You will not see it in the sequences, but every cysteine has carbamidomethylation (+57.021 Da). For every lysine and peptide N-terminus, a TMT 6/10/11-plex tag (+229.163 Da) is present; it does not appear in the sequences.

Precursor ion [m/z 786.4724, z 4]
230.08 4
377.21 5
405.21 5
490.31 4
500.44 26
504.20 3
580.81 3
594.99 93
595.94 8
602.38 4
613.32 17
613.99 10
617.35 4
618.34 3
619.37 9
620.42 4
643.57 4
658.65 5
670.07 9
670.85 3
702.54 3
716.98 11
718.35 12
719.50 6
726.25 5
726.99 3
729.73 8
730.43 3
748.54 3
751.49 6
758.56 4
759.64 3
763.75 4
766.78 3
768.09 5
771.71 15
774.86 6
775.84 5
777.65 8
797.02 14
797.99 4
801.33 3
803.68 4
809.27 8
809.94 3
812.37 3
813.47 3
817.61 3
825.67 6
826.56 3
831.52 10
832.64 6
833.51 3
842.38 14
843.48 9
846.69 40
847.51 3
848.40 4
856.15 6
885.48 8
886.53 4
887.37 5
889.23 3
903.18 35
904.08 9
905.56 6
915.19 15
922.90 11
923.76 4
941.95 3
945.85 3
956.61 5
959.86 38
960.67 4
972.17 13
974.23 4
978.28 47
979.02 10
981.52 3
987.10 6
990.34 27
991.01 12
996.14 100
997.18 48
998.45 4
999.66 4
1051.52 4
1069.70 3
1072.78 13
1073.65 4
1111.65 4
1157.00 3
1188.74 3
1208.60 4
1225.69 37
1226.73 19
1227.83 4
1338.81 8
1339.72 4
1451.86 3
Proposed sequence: FLEVIKPFCVILPEIQKPER [99%]
Precursor mass error: +0.3 ppm
Matched intensity: 58%
Cleavages seen: 15 of 19
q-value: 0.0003
Species: Homo sapiens
Residues whose order the peaks leave open: P7-F8, P13-E14, I15-Q16, P18-E19
Ions assigned: 758.56 = y_4; 999.66 = y_6; 500.44 = y_6++; 1225.69 = y_8; 613.32 = y_8++; 1338.81 = y_9; 670.07 = y_9++; 1451.86 = y_10; 856.15 = y_12++; 978.28 = y_14++; 771.71 = y_15+++; 809.27 = y_16+++; 842.38 = y_17+++; 885.48 = y_18+++; 922.90 = y_19+++; 377.21 = b_1; 490.31 = b_2; 619.37 = b_3; 718.35 = b_4; 831.52 = b_5; 1188.74 = b_6; 594.99 = b_6++; 716.98 = b_8++; 797.02 = b_9++; 846.69 = b_10++; 903.18 = b_11++; 959.86 = b_12++; 1072.78 = b_14++; 915.19 = b_17+++; 990.34 = b_19+++; 1111.65 = y_7-NH3; 620.42 = b_3 M+1; 719.50 = b_4 M+1; 832.64 = b_5 M+1; 1226.73 = y_8 M+1; 1339.72 = y_9 M+1

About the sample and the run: This sample is of Homo sapiens origin. Sample conditions: fraction: 18. Peptides were generated by digestion with trypsin. The measurements used Orbitrap Fusion Lumos as the mass spectrometer and CID for fragmentation. Low-resolution MS/MS; allow 0.5 m/z on fragment masses.